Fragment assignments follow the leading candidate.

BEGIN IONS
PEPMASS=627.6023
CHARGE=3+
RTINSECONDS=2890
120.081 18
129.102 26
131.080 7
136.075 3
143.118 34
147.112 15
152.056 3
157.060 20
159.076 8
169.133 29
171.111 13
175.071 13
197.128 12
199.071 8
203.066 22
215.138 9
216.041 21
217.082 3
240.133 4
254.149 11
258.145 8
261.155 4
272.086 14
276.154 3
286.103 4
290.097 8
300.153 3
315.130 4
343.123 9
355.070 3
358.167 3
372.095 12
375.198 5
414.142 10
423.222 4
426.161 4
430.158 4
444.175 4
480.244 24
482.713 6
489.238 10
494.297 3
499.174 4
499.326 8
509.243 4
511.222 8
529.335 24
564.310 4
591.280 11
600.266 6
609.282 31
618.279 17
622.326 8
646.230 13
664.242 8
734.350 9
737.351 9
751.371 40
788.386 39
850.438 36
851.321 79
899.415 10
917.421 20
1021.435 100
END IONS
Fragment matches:
ion	m/z
y_1 +K	147.112
y_2 +E	276.154
y_3 +F	423.222
y_4 +G	480.244
y_7^2 +IY[Phospho]Q	482.713
y_8 +G	1021.435
y_8^2	511.222
y_10^2 +PV	609.282
b_2 +SD	203.066
b_3 +S	290.097
b_7	664.242
y_1-H2O	129.102
y_2-H2O	258.145
y_5-NH3	591.280
b_3-H2O	272.086
b_4-H2O	343.123
b_5-H2O	430.158
b_7-H2O	646.230
a_2	175.071
int(SA-CO)	131.080
int(GI-CO)	143.118
int(SA)	159.076
int(PV-CO)	169.133
int(GI)	171.111
int(PV)	197.128
int(SE-H2O)	199.071
int(SE)	217.082
int(PVG)	254.149
int(Y[Phospho]Q)	372.095
int(GIY[Phospho])	414.142
immonium F	120.081
immonium Y	136.075
immonium Y(ph)	216.041
Shortlist:
1. SDSASSEPVGIY[Phospho]QGFEK (confident)
Modified residues: phosphorylation on Y12 | Calculated mass: 1879.7877 Da | Precursor error: -1.4 ppm | Explained intensity: 56% | Bond coverage: 9 of 16 | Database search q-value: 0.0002

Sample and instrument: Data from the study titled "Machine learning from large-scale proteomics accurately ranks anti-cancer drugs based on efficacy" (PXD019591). The specimen is from Homo sapiens. Recorded for this sample: material: cancer cell line. Enzyme: trypsin. Instrument: Q Exactive Plus.